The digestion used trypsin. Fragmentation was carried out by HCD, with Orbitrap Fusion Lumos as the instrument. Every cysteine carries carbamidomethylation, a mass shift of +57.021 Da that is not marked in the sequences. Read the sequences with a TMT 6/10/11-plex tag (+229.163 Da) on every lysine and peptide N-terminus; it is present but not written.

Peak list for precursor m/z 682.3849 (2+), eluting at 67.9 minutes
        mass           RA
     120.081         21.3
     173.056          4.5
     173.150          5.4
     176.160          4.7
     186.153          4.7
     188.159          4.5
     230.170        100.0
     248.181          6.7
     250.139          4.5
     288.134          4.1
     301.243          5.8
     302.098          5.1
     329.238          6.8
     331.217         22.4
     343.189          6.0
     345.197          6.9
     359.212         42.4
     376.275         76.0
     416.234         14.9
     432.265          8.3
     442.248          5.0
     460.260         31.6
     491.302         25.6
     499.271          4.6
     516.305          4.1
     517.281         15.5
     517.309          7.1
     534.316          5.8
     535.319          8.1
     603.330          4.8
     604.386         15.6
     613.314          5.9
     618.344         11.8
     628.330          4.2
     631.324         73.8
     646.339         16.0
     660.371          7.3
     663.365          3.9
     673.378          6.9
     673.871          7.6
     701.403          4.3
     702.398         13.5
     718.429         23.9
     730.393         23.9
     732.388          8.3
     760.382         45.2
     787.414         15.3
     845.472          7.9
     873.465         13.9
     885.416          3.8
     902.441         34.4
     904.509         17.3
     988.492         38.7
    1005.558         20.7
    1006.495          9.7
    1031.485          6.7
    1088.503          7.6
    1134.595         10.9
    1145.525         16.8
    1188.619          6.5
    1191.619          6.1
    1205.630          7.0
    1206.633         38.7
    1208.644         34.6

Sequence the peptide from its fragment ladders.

The 2+ precursor at m/z 682.3849 corresponds to a neutral mass of 1362.755 Da.

y ions: C-terminus first, starting mass water plus a proton (19.018):
y1 376.275: +357.257 = K(+229.16)
y2 491.302: +115.027 = D
y3 604.386: +113.084 = L/I
y4 718.429: +114.043 = N
y5 904.509: +186.080 = W
y6 1005.558: +101.049 = T
Subtracting the last y ion from MH+: 358.20 = E with the terminal +229.16

The b ladder begins at 1.007 (a proton) and is read from the N-terminus:
b1 359.212: +358.205 = E with the terminal +229.16
b2 460.260: +101.048 = T
b3 646.339: +186.079 = W
b4 760.382: +114.043 = N
b5 873.465: +113.083 = L/I
b6 988.492: +115.027 = D
Delta (MH+ - H2O - last b): 357.26 = K(+229.16)

The assignment is ETWNIDK, and calculation gives its mass as 1362.755 Da. Caveat: nothing in these steps tells L from I.

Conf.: firm
Assignments:
230.170 → tag ion
376.275 → y1
760.382 → b4
359.212 → b1
988.492 → b6
460.260 → b2
491.302 → y2
718.429 → y4
331.217 → a1
1005.558 → y6
904.509 → y5
646.339 → b3
604.386 → y3
873.465 → b5
618.344 → a3
432.265 → a2
732.388 → a4
845.472 → a5
673.871 → precursor-NH3++
673.378 → precursor-H2O++
442.248 → b2-H2O
701.403 → y4-NH3
628.330 → b3-H2O
288.134 → internal-TW